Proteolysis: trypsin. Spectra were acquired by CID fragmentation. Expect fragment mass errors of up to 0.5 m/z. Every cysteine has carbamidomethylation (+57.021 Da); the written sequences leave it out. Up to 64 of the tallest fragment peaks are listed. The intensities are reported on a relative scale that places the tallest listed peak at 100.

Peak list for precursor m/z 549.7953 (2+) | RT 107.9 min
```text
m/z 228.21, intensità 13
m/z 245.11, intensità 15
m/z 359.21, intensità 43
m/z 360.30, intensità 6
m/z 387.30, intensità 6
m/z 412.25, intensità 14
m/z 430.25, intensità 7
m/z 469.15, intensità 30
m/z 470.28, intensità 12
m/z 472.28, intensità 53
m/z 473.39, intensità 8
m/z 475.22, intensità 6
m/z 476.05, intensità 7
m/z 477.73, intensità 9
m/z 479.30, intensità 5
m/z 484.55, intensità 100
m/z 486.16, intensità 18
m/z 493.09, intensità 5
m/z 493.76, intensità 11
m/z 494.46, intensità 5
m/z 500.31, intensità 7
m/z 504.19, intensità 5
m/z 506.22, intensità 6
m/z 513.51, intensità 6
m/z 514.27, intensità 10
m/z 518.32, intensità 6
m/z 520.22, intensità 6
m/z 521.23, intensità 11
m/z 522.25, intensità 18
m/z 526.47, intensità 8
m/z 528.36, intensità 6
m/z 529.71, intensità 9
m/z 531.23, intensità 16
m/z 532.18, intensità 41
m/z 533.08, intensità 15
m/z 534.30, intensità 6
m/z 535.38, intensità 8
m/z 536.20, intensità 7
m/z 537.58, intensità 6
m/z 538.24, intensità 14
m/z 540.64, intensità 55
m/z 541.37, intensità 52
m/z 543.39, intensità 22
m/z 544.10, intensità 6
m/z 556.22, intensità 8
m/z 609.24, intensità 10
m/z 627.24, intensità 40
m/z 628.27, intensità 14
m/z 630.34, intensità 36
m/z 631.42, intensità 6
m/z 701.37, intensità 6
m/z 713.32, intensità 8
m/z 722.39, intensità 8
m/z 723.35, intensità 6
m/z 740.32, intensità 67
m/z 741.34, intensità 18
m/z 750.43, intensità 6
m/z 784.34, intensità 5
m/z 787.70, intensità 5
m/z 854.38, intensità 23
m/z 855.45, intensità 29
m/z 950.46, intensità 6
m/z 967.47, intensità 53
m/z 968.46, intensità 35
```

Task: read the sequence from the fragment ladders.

Given a precursor m/z of 549.7953 and a charge of 2+, the neutral mass equals 1097.576 Da.

y series | from C-terminus | start H2O + H+ (19.018):
y2 245.11: +226.09 = maybe E + P, or L/I + L/I; order not shown
y3 359.21: +114.10 = N
y4 472.28: +113.07 = L/I
y5 543.39: +71.11 = A
y6 630.34: +86.95 = S
y7 701.37: +71.03 = A
Interval from the last y ion to the full peptide (MH+): 397.21 = an open gap

b series (read from the N-terminus; start 1.007, a proton):
b? 469.15: +468.14 = an open gap
b? 556.22: +87.07 = S
b? 627.24: +71.02 = A
b? 740.32: +113.08 = L/I
b? 854.38: +114.06 = N
b? 967.47: +113.09 = L/I
From the end of the b ladder to the whole peptide (MH+, less water): 113.10 = L/I

These steps get as far as <397.21>ASALNLL, leaving the gaps open. Mass does not tell L from I, so L stands for either.

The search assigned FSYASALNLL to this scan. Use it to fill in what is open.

The gap of 397.21 is FSY, calculated 397.164.
Total: 1097.576 Da calculated, 1097.576 Da from the precursor.

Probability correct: 0.99
Peak labels: y2 +LL = 245.11, y3 +N = 359.21, y4 +L = 472.28, y5 +A = 543.39, y6 +S = 630.34, y7 +A = 701.37, b4 = 469.15, b5 +S = 556.22, b6 +A = 627.24, b7 +L = 740.32, b8 +N = 854.38, b9 +L = 967.47, b5-H2O = 538.24, b6-H2O = 609.24, b7-H2O = 722.39, b9-NH3 = 950.46, prec-H2O^2+ = 540.64, y3 13C = 360.30, b4 13C = 470.28, y4 13C = 473.39, b6 13C = 628.27, y6 13C = 631.42, b7 13C = 741.34, b9 13C = 968.46